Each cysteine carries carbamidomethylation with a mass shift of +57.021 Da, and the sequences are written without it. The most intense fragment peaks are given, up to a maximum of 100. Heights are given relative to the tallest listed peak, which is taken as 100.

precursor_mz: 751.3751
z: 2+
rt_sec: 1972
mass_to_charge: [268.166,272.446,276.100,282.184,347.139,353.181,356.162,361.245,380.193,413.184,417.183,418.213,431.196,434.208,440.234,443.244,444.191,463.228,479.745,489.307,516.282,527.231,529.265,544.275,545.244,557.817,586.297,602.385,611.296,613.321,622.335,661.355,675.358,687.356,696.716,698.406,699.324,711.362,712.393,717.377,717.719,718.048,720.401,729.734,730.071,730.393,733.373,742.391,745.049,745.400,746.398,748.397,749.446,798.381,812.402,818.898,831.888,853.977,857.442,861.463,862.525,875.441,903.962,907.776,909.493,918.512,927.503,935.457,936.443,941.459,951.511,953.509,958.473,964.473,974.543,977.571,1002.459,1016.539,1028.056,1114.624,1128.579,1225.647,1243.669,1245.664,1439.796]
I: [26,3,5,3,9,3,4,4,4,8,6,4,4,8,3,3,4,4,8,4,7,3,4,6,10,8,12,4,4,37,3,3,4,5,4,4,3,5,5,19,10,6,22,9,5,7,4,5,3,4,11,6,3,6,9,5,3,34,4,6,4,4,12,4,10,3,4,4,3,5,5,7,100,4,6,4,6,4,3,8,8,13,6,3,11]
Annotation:
mz,ion
675.358,y6
746.398,y7 +A
958.473,y9 +PD
479.745,y9(2+)
1128.579,y11 +GL
1225.647,y12 +P
613.321,y12(2+)
431.196,b4
544.275,b5 +L
941.459,y9-NH3
356.162,b3-H2O
413.184,b4-H2O
516.282,a5
268.166,int. PGL
Peptide: EFPGLPDAGSGWIR
Confidence in the match: probable
PTMs: none | Chemical formula: C69H100N18O20 | Precursor mass error: -0.3 ppm | Species: Myxococcus xanthus | Residues whose order the peaks leave open: E1-F2, P6-D7, G9-R14

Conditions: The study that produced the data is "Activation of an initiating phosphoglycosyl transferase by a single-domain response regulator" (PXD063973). The sample is from Myxococcus xanthus DK 1622. Recorded for this sample: strain: DK1622 background; material: cells. The sample was digested using trypsin. The measurements used Orbitrap Exploris 480 as the mass spectrometer and HCD for fragmentation.